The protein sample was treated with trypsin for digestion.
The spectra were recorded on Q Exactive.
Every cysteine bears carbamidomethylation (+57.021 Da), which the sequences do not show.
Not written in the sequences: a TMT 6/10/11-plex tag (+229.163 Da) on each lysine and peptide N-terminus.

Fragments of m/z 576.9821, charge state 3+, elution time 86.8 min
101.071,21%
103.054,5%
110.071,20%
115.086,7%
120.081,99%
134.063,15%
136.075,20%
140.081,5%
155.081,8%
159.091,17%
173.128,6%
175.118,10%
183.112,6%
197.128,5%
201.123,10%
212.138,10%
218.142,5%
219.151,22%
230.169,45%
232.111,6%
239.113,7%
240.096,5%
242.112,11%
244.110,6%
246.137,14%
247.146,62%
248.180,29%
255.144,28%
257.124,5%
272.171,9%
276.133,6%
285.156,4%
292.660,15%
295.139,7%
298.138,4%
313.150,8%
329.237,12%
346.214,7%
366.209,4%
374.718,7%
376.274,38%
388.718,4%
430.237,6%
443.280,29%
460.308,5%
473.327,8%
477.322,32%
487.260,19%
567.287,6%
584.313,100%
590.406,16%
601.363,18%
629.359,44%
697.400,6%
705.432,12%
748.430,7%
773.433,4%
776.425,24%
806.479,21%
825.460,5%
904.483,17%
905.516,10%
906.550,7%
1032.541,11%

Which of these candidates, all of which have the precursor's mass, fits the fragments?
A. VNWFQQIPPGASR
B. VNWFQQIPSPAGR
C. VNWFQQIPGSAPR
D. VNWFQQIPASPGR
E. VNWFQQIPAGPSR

VNWFQQIPGSAPR, choice C.

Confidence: confident
Identified fragments:
* 101.071 = immonium Q
* 120.081 = immonium F
* 155.081 = int PG
* 159.091 = immonium W
* 175.118 = y1
* 230.169 = whole tag
* 242.112 = int PGS
* 255.144 = y2-NH3
* 257.124 = int QQ
* 272.171 = y2
* 276.133 = int FQ
* 292.660 = y6^2
* 313.150 = int PGSA
* 329.237 = b1
* 430.237 = y4
* 443.280 = b2
* 487.260 = y5
* 567.287 = y6-NH3
* 584.313 = y6
* 601.363 = a3
* 629.359 = b3
* 697.400 = y7
* 748.430 = a4
* 776.425 = b4
* 825.460 = y8
* 904.483 = b5
* 1032.541 = b6